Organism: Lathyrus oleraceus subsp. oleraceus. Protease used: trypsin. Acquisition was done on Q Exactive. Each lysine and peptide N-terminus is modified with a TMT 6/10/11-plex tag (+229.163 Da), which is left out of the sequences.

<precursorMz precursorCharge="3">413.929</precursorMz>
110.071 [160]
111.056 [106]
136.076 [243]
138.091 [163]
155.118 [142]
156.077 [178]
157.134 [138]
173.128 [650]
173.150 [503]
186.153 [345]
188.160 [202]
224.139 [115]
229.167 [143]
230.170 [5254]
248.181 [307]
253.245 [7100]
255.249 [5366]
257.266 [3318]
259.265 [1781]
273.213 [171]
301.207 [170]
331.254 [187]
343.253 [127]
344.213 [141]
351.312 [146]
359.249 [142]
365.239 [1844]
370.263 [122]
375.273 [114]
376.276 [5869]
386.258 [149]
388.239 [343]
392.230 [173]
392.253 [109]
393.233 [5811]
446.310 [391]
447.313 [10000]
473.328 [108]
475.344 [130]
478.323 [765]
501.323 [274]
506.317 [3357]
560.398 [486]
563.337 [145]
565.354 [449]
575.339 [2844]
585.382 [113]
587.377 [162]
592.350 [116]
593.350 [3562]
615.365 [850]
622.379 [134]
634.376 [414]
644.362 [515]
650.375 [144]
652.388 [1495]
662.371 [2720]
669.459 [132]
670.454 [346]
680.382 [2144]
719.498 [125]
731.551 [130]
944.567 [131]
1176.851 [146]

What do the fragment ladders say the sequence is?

At charge 3+, a precursor m/z of 413.929 gives a neutral mass of 1238.765 Da.

y series read C-terminus first; origin at water plus a proton (19.018):
y1 376.276: +357.258 = K(+229.16)
y2 447.313: +71.037 = A
y3 560.398: +113.085 = L/I
Final y -> MH+: 679.37 = a stretch of undetermined residues

Beginning at a proton (1.007), read the b ions from the N-terminus:
b1 393.233: +392.226 = Y with the terminal +229.16
b2 506.317: +113.084 = L/I
b3 593.350: +87.033 = S
b4 680.382: +87.032 = S
From the final b ion to the whole peptide (MH+ minus water): 541.38 = a stretch of undetermined residues

The match is the peptide YLSSIAK. Its calculated mass is 1238.764 Da. The ladders do not distinguish L from I.

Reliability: near certain, 99%
Ion assignments: 447.313 (y2); 376.276 (y1); 393.233 (b1); 230.170 (intact tag); 593.350 (b3); 506.317 (b2); 575.339 (b3-H2O); 662.371 (b4-H2O); 680.382 (b4); 365.239 (a1); 652.388 (a4); 478.323 (a2); 560.398 (y3); 565.354 (a3); 136.076 (immonium Y); 359.249 (y1-NH3)